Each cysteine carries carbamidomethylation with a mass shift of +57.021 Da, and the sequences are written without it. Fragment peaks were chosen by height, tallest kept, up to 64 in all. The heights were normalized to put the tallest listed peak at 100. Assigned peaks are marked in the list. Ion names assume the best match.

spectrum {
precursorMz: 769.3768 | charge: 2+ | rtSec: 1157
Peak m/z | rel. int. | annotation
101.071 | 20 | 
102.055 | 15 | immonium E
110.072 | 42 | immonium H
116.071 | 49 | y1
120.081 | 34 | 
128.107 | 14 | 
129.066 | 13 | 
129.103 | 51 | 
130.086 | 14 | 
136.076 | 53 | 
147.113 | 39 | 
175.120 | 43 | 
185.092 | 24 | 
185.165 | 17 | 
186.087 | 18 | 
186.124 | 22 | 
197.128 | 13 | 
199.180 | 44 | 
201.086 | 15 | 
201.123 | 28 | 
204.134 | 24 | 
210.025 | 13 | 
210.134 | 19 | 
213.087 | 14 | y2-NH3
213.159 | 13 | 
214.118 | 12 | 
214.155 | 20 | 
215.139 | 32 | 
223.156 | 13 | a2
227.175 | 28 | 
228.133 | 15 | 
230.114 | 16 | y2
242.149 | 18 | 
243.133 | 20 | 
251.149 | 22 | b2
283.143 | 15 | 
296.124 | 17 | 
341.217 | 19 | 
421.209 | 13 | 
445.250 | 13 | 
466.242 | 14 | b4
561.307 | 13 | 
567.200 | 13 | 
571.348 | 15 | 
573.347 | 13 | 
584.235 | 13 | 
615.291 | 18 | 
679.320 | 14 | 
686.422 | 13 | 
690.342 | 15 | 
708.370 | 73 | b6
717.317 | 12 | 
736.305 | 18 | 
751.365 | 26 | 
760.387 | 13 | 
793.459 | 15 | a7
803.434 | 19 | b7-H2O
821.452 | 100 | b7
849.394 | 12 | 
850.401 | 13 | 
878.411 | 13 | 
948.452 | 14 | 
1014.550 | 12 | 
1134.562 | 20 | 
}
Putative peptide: HINTIELPSESSNP, probability 99%
Modified residues: none
Chemical formula: C65H104N18O25
Backbone bonds with an ion: 6 of 13
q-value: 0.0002
Taxon: Vibrio cholerae
Neutral mass: 1536.739 Da
Order not fixed by the main ion series: H1-I2, N3-T4, I5-E6, P8-S12

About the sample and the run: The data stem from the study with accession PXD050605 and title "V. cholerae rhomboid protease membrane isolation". Sample: Vibrio cholerae O1 biovar El Tor str. N16961. Sample details: strain: N16961; material: membrane fraction; fraction: gel band 10. Enzymatic digestion was performed using trypsin. Note that the instrument was Orbitrap Fusion Lumos.